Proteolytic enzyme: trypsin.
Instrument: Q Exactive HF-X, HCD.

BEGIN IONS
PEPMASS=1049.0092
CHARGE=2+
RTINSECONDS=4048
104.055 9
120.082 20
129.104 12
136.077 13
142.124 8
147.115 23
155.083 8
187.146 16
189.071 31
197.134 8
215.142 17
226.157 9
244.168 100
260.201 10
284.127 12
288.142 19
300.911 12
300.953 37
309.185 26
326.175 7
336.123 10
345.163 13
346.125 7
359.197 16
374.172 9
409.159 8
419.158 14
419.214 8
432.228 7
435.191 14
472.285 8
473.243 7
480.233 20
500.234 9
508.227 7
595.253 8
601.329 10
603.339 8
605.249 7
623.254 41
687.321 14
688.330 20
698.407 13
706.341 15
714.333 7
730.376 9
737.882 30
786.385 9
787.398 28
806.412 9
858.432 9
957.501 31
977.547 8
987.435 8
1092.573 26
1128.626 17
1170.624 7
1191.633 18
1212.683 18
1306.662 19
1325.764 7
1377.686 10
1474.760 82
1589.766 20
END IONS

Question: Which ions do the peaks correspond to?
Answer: 147.12: y1 +K, 260.20: y2 +I, 603.34: y5 +DDI, 977.55: y8 +NFL, 1092.57: y9 +D, 1191.63: y10 +V, 1306.66: y11 +D, 1377.69: y12 +A, 1474.76: y13 +P, 737.88: y13++, 1589.77: y14 +D, 189.07: b2 +MG, 288.14: b3 +V, 345.16: b4 +G, 508.23: b5 +Y, 623.25: b6 +D, 129.10: y1-H2O, 698.41: y6-H2O, 786.39: y14-H2O++, 605.25: b6-H2O, 987.44: b10-H2O, 480.23: a5, 284.13: int DPA, 336.12: int GYD, 435.19: int VGYD, 104.06: imm(M), 120.08: imm(F), 136.08: imm(Y)

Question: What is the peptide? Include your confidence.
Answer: MGVGYDPADVDNFLDDIIK
Probability correct: 99%
Runners-up: nothing close

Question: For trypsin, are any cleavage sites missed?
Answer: Count: 0.

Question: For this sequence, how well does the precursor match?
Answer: Calculated m/z 1048.9959 implies an error of +12.7 ppm.

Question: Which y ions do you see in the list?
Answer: y1, y2, y5, y8, y9, y10, y11, y12, y13 and y14.